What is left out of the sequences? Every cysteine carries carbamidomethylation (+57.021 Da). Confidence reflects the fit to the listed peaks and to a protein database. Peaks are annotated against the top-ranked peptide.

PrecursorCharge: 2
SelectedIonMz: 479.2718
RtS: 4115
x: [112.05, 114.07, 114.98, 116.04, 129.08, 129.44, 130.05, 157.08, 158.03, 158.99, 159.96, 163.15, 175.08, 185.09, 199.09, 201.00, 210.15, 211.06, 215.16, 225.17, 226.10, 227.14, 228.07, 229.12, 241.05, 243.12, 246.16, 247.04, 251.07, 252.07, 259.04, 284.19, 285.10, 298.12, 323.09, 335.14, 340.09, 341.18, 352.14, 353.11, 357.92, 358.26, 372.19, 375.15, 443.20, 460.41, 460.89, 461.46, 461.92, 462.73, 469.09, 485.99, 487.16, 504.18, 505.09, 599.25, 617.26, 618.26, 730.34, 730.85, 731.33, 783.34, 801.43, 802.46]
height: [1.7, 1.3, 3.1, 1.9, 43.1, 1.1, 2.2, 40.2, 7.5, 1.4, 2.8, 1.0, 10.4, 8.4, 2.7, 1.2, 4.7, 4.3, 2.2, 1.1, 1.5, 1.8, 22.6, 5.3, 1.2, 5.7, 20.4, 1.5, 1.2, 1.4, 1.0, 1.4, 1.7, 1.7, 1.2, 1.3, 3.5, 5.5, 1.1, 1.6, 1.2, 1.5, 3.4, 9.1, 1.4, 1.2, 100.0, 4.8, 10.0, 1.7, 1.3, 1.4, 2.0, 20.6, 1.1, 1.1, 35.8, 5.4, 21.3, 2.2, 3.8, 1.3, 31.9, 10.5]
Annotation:
175.08,y1 +R
246.16,y2 +A
375.15,y3 +E
504.18,y4 +E
617.26,y5 +L
730.34,y6 +L
801.43,y7 +A
157.08,b1 +(+43.01)-I
228.07,b2 +A
341.18,b3 +L
210.15,b2-H2O
129.08,a1
505.09,y4 iso1
618.26,y5 iso1
802.46,y7 iso1
Candidate: (+43.01)-IALLEEAR - strong, 85%
Modified residues: carbamylation on the N-terminus
Explained intensity: 57%

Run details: Proteins were proteolysed with trypsin. Ions fragmented via HCD. Fragment m/z values are accurate only to about 0.5.